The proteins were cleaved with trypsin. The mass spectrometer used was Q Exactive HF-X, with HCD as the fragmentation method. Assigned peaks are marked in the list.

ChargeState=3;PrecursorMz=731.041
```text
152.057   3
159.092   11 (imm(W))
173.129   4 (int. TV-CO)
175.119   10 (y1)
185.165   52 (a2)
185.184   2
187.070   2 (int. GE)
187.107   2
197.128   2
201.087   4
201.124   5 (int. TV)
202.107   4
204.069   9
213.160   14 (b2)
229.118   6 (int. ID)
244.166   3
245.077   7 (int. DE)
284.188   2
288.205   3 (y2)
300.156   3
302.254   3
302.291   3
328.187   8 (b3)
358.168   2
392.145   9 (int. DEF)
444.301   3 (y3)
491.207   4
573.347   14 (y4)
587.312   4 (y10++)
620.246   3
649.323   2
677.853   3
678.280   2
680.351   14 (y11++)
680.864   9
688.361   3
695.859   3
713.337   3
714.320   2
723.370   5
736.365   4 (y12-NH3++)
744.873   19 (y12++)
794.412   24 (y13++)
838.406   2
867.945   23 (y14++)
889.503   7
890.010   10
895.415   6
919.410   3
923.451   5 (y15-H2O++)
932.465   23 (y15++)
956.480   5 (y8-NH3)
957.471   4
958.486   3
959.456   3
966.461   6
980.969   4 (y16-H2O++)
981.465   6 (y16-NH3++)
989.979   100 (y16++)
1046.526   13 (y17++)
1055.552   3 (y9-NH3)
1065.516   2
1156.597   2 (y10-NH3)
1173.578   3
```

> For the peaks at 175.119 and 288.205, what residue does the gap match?
Subtraction gives 113.086, which matches the residue mass of leucine or isoleucine (L/I) (113.084).

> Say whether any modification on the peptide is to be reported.
Nope.

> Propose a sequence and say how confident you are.
VIDEFVEWTVGEVDERLR
Estimated confidence: very high, 99%
Other contenders: n/a

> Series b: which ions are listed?
b2 and b3.

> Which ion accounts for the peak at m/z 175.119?
m/z 175.119 corresponds to y1, i.e. the last residue (R), charge 1+.

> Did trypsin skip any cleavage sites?
Number missed: 1, directly after R16.